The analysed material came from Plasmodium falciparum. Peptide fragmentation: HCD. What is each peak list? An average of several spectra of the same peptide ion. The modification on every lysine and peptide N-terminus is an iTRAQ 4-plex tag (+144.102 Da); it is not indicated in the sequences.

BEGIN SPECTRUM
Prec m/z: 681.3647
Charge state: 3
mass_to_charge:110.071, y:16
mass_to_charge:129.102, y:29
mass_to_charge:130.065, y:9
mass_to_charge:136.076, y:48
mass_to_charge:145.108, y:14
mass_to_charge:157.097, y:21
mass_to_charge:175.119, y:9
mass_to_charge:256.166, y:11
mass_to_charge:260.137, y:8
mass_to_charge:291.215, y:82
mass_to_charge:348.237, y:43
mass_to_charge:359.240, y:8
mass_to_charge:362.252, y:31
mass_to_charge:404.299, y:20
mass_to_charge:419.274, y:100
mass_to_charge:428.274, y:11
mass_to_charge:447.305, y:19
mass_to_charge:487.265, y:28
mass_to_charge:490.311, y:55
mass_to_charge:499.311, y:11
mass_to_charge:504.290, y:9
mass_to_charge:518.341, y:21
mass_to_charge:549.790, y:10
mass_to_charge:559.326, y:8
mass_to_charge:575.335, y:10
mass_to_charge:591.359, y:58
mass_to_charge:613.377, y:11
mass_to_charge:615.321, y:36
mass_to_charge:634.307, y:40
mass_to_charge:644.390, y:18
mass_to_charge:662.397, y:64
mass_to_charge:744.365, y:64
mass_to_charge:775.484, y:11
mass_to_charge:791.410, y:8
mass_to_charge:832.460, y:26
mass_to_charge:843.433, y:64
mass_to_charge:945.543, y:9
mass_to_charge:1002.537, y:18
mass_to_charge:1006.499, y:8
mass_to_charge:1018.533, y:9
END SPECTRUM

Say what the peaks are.
291.215 y1 | 362.252 y2 | 419.274 y3 | 490.311 y4 | 591.359 y5 | 662.397 y6 | 775.484 y7 | 260.137 b1 | 487.265 b3 | 615.321 b4 | 744.365 b5 | 843.433 b6 | 1006.499 b7 | 644.390 y6-H2O | 136.076 immonium Y | 145.108 tag ion

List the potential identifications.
{"DINQEVYNFLATAGAK": "99%"}

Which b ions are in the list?
b1, b3, b4, b5, b6 and b7.

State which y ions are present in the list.
y1, y2, y3, y4, y5, y6 and y7.

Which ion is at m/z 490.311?
The peak at m/z 490.311 is y4: the last 4 residues (AGAK), charge 1+.